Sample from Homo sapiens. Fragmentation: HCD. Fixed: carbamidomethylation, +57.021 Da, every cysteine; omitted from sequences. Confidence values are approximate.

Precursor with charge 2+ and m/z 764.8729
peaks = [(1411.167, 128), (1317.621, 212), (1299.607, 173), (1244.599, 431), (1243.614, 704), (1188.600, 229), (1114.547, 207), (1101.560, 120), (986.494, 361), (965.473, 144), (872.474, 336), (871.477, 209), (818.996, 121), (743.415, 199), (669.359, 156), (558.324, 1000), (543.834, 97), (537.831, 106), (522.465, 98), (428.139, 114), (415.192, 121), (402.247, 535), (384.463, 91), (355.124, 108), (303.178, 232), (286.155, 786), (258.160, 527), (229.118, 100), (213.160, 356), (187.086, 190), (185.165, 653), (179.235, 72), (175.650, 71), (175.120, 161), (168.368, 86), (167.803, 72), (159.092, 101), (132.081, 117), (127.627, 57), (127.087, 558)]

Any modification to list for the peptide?
No, nothing to report.

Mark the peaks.
175.120 = y1 +R; 303.178 = y2 +Q; 402.247 = y3 +V; 743.415 = y6 +QNV; 871.477 = y7 +Q; 986.494 = y8 +D; 1114.547 = y9 +Q; 1243.614 = y10 +E; 286.155 = b2 +VW; 415.192 = b3 +E; 258.160 = a2; 159.092 = immonium W

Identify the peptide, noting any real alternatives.
VWEQDQQNVVQR
Confidence: 0.90
Lower-ranked matches: -

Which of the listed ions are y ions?
y1, y2, y3, y6, y7, y8, y9 and y10.

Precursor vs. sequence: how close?
A theoretical m/z of 764.8788 puts the error at -7.7 ppm.

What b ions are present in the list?
b2 and b3.